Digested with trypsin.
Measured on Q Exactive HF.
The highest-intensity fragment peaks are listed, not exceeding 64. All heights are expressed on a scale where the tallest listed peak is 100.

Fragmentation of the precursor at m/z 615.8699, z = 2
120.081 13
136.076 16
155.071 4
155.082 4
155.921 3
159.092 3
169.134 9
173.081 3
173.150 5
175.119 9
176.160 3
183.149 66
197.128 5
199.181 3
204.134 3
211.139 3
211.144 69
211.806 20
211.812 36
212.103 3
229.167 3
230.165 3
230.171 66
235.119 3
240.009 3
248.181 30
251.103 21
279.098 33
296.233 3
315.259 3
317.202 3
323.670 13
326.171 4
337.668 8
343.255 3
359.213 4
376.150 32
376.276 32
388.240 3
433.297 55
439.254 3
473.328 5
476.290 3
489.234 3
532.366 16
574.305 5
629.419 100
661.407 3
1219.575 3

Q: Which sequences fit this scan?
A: DYPLIPVGK[+229.1629]
Match confidence: high

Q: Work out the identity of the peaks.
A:
- y4, 629.419
- int PL, 211.144
- int PL-28, 183.149
- whole tag, 230.171
- y2, 433.297
- b2, 279.098
- b3, 376.150
- y1, 376.276
- a2, 251.103
- y3, 532.366
- imm. Y, 136.076
- int PV-28, 169.134
- int PV, 197.128
- b4, 489.234

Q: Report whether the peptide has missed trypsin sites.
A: No missed sites.

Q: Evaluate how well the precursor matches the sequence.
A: A theoretical m/z of 615.8684 puts the error at +2.4 ppm.